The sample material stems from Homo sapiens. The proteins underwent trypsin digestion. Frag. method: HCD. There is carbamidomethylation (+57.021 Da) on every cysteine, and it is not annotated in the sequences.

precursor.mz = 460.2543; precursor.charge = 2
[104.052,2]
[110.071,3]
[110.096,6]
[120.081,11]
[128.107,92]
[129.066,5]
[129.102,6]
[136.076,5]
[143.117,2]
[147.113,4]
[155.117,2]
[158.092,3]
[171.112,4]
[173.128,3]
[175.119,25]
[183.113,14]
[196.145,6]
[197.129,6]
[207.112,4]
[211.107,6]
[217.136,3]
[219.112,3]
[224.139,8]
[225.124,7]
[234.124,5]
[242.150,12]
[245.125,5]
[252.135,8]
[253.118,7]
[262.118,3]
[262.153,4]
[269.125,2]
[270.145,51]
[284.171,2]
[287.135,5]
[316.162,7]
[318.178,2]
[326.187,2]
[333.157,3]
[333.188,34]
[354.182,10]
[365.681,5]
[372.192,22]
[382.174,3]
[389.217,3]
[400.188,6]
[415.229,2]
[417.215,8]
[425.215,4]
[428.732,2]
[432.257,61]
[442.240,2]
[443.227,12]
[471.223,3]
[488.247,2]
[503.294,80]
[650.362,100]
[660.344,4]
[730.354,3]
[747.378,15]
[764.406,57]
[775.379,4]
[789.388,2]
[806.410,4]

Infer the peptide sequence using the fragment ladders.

Given a precursor m/z of 460.2543 and a charge of 2+, the neutral mass equals 918.494 Da.

The y ions, taken from the C-terminus, build up from water plus a proton (19.018):
y1 175.119: +156.101 = R
y2 262.153: +87.034 = S
y3 333.188: +71.035 = A
y4 432.257: +99.069 = V
y5 503.294: +71.037 = A
y6 650.362: +147.068 = F
y7 764.406: +114.044 = N
MH+ exceeds the last y ion by 155.10, corresponding to L/I with the terminal +42.01

b-ion series, N-terminus onward, starting at 1.007 (a proton):
b 270.145: +269.138 = an unresolved gap
b 417.215: +147.070 = F
b 488.247: +71.032 = A

Peptide match (ac)-LNFAVASR; calc. mass 918.492 Da. The mass differences alone cannot distinguish L from I.

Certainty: 99%
Peak labels: 650.362 y6, 128.107 a1, 503.294 y5, 432.257 y4, 764.406 y7, 270.145 b2, 333.188 y3, 175.119 y1, 747.378 y7-17, 242.150 a2, 120.081 imm(F), 417.215 b3, 252.135 b2-18, 253.118 b2-17, 316.162 y3-17, 400.188 b3-17, 245.125 y2-17, 234.124 internal NF-28, 262.153 y2, 171.112 internal AV, 219.112 internal FA, 471.223 b4-17, 389.217 a3, 333.157 internal NFA, 262.118 internal NF, 158.092 y1-17, 488.247 b4, 415.229 y4-17, 143.117 internal AV-28